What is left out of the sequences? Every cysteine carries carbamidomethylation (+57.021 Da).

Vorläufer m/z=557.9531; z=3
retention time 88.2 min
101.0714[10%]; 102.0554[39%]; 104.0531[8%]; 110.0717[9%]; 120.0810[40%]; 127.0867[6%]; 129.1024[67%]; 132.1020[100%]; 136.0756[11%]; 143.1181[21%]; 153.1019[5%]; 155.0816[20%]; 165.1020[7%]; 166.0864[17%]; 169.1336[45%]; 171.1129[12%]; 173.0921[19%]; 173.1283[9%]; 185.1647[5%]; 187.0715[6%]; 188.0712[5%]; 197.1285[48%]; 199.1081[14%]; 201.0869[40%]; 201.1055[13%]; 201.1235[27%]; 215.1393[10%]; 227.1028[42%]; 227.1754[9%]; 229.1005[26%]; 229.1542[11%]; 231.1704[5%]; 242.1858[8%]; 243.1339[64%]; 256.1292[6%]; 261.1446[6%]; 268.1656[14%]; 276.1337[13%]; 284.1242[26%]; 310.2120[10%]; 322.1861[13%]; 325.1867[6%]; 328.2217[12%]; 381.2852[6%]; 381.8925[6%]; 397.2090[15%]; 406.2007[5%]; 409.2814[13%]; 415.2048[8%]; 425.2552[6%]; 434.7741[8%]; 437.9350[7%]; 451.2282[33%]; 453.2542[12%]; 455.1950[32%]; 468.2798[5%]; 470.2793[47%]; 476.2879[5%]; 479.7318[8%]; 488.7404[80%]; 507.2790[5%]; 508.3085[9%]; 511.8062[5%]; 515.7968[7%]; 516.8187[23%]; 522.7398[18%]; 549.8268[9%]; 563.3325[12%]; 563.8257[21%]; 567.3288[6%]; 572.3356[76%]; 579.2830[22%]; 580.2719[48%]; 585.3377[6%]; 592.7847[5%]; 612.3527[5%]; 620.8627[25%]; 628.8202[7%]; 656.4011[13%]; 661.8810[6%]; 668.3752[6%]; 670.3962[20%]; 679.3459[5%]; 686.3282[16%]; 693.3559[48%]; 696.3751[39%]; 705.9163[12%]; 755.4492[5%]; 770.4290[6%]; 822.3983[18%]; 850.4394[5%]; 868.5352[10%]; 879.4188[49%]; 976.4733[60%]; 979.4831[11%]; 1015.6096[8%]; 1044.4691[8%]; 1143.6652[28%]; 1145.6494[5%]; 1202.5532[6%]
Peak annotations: immonium E at 102.0554, immonium M at 104.0531, immonium F at 120.0810, y1 at 166.0864, b2 at 242.1858, internal EPG at 284.1242, y2 at 322.1861, internal PGEL at 397.2090, y3 at 451.2282, b4-NH3 at 453.2542, internal PMPE at 455.1950, b4 at 470.2793, y8-H2O^2 at 479.7318, y8^2 at 488.7404, b5 at 567.3288, y4 at 580.2719, y10-H2O^2 at 592.7847, a6 at 668.3752, b6-NH3 at 679.3459, y5 at 693.3559, b6 at 696.3751, y6 at 822.3983, b8 at 850.4394, y7 at 879.4188, y8 at 976.4733, b9 at 979.4831, y10 at 1202.5532
Proposed peptide: KLPMPEPGELEERF (prob. 0.99)
Calculated mass: 1670.8338 Da | Precursor error: +2.2 ppm | Bonds covered: 11 of 13 | Measured neutral mass: 1670.837 Da | Order not shown by the fragments: K1-L2, P3-M4
Further peaks fit a co-eluting peptide: GISKRNVIFQPVAEL [z=3] - y1 at 132.1020, b2 at 171.1129, y2 at 261.1446, b7 at 755.4492, b8 at 868.5352, b9 at 1015.6096, b10 at 1143.6652

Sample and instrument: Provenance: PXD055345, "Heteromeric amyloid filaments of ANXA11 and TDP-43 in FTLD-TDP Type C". Source species: Homo sapiens. Sample conditions: material: prefrontal cortex, sarkosyl-insoluble filament extract; clinical group: FTLD-TDP type C; extract: sarkosyl-insoluble, chymotrypsin digest; fraction: 3. The proteins underwent chymotrypsin digestion. These are HCD spectra acquired on Q Exactive Plus.